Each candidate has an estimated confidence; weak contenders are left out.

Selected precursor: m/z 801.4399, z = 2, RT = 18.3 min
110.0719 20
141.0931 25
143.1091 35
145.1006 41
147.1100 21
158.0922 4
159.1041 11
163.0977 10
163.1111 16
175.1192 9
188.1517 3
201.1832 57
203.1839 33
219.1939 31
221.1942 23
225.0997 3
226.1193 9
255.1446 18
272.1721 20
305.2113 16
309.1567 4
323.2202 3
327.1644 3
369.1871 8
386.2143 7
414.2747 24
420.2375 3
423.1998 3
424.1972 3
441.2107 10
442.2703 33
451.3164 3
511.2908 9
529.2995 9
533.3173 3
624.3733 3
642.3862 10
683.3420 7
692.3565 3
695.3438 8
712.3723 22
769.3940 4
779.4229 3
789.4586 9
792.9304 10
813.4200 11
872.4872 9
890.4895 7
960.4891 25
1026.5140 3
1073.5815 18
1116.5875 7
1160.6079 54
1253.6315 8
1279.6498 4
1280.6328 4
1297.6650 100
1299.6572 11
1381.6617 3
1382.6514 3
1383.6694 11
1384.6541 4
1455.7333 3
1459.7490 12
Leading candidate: [iTRAQ8plex]-HSIFTPQTNPR, probability 99%
Modified residues: an iTRAQ 8-plex tag on the N-terminus | Formula: C64[13C]7H112N21[15N]O20 | Error: +1.5 ppm | Matched intensity: 41% | Bond coverage: 8 of 10 | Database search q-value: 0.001 | Stretches of unproven order: P6-T8
Fragment assignments: y1 = 175.12, y2 = 272.17, y3 = 386.21, y6 = 712.37, y7 = 813.42, y8 = 960.49, y9 = 1073.58, y10 = 1160.61, b1 = 442.27, b2 = 529.30, b3 = 642.39, b4 = 789.46, y1-NH3 = 158.09, y2-NH3 = 255.14, y3-NH3 = 369.19, y6-NH3 = 695.34, b2-H2O = 511.29, b3-H2O = 624.37, b5-H2O = 872.49, a1 = 414.27, prec-NH3²⁺ = 792.93, internal TPQ-H2O = 309.16, internal TPQ = 327.16, internal PQTN = 441.21, H immonium = 110.07, intact tag = 305.21

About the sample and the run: Conditions of this sample: organism: Mus musculus; strain: C57BL/6; material: circulating small extracellular vesicles from blood; extract: ultracentrifugation-purified small extracellular vesicles, tryptic peptides; diet: control diet and high fat diet samples mixed (iTRAQ). The protease used was trypsin. The mass spectrometer used for acquisition was Q Exactive.